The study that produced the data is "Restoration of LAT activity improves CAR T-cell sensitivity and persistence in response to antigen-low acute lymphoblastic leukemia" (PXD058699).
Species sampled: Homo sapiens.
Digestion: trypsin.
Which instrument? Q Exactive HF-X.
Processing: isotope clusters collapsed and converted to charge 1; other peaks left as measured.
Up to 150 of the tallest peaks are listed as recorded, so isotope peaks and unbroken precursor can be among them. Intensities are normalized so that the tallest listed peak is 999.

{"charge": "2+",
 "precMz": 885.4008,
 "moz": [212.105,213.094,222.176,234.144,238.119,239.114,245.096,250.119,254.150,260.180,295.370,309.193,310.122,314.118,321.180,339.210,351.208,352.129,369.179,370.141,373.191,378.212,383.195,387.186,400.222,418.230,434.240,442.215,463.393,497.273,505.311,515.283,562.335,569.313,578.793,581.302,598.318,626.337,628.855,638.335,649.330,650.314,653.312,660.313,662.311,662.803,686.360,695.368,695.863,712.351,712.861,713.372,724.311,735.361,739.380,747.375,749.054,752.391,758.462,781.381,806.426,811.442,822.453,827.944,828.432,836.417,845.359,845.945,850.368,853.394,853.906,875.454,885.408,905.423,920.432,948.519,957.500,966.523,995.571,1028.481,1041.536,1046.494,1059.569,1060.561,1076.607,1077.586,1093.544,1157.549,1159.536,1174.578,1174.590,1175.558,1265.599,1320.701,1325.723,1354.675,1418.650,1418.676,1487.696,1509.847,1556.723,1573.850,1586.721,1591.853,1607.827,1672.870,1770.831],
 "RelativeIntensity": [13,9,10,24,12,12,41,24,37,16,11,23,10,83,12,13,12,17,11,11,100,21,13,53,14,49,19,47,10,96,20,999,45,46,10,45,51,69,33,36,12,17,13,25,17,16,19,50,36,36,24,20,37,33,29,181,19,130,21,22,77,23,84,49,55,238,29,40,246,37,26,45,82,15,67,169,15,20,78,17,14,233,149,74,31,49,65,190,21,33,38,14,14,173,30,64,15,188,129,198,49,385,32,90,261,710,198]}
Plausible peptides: {"LAS(+79.97)PM(+15.99)KPVPGT(+79.97)PPSSK": "99%"}
Calculated mass: 1768.7872 Da | Cleavages seen: 8 of 15 | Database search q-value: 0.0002 | From protein: Mediator of RNA polymerase II transcription subunit 1 (MED1, Q15648) | Position in protein: 1205-1220 | Precursor neutral mass: 1768.787 Da | Residues whose order the peaks leave open: L1-S3, P4-M5, P7-V8, P9-T11, S15-K16
Peaks accounted for:
y2 234.144
y3 321.180
y4 418.230
y5 515.283
y8 850.368
y10 1046.494
y11 1174.590
y13 1418.676
b3 352.129
b6 724.311
b8 920.432
y4-18 400.222
y5-18 497.273
y6-98 598.318
y8-98 752.391
y10-98 948.519
y10-18 1028.481
y11-98 1076.607
y11-18^2+ 578.793
y13-98 1320.701
y13-64 1354.675
y14-98 1487.696
b3-98 254.150
b6-98 626.337
b6-64 660.313
b8-98 822.453
b11-98 1157.549
prec-98^2+ 836.417
prec^2+ 885.408
int. PM(+15.99) 245.096
int. PPSS 369.179
int. PM(+15.99)K 373.191
int. PM(+15.99)KPV 569.313